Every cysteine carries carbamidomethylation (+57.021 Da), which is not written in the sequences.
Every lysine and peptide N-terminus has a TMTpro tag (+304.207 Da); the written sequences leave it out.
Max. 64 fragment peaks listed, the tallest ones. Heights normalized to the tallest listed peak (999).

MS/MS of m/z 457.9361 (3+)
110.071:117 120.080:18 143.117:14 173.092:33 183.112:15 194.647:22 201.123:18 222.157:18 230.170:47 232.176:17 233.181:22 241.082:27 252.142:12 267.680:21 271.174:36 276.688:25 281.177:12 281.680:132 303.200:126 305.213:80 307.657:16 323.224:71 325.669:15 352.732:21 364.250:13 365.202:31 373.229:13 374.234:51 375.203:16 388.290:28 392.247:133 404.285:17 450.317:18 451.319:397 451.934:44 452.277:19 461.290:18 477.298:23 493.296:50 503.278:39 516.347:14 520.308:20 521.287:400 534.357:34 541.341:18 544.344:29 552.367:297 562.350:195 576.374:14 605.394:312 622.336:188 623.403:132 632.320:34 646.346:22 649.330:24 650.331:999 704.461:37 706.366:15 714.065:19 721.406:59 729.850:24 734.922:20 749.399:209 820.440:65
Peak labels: 451.32 is y1 +K | 552.37 is y2 +T | 276.69 is y2^2 | 623.40 is y3 +A | 392.25 is b1 +S | 521.29 is b2 +E | 650.33 is b3 +E | 749.40 is b4 +V | 820.44 is b5 +A | 534.36 is y2-18 | 267.68 is y2-18^2 | 605.39 is y3-18 | 303.20 is y3-18^2 | 704.46 is y4-18 | 352.73 is y4-18^2 | 503.28 is b2-18 | 632.32 is b3-18 | 364.25 is a1 | 493.30 is a2 | 622.34 is a3 | 721.41 is a4 | 451.93 is precursor-18^3 | 173.09 is int. AT | 305.21 is tag ion
Candidate: SEEVATK
Estimated probability: 99%
Modified residues: only the fixed ones; Bond coverage: 6 of 6; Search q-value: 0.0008; From protein: Neurofilament medium polypeptide (NEFM, P07197); Taxon: Homo sapiens; Measured neutral mass: 1370.786 Da; Residues whose order the peaks leave open: none

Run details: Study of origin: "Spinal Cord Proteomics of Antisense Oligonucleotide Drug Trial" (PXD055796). The sample was obtained from Homo sapiens. The sample: run type: fraction series; material: spinal cord tissue; extract: high-pH reversed-phase peptide fraction; fraction: 55. Peptides were generated by digestion with trypsin. Spectra from Orbitrap Astral, fragmentation method HCD.